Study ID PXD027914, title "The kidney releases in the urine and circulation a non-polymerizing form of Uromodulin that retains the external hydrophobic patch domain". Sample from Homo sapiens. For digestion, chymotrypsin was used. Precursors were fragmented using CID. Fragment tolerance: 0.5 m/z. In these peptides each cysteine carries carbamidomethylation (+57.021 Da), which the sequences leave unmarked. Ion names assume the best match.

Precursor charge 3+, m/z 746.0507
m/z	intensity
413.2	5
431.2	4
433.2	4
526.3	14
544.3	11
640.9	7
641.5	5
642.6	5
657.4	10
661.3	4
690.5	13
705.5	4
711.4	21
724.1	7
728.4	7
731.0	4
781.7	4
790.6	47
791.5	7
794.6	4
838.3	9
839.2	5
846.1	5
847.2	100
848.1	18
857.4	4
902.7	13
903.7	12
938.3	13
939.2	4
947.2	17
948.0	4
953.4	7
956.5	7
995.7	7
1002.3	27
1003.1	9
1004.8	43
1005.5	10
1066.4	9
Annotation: 847.2 y15++, 790.6 y14++, 1004.8 y18++, 1002.3 b18++, 711.4 b19+++ or b7-NH3, 947.2 y17++, 526.3 b5-H2O, 690.5 y12++, 902.7 b16++, 938.3 b17++ or y17-H2O++, 544.3 b5, 657.4 b6, 1066.4 b19++, 640.9 y11++, 956.5 b9, 724.1 b13++, 728.4 b7, 953.4 y8, 846.1 b15++, 413.2 b4-H2O, 431.2 b4, 857.4 b8, 433.2 y4, 661.3 y6
Proposed sequence: DLDSIIAEVKAQYEDIAQKS
ID confidence: near certain
Mods: none
Error: +1.4 ppm
Explained intensity: 78%
Bond coverage: 15 of 19
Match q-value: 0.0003
Protein: Keratin, type II cytoskeletal 1 (KRT1, P04264)
Location: 346-365
Protein's organism: Homo sapiens
Measured neutral mass: 2235.130 Da
Peptide ends: one end was not made by the enzyme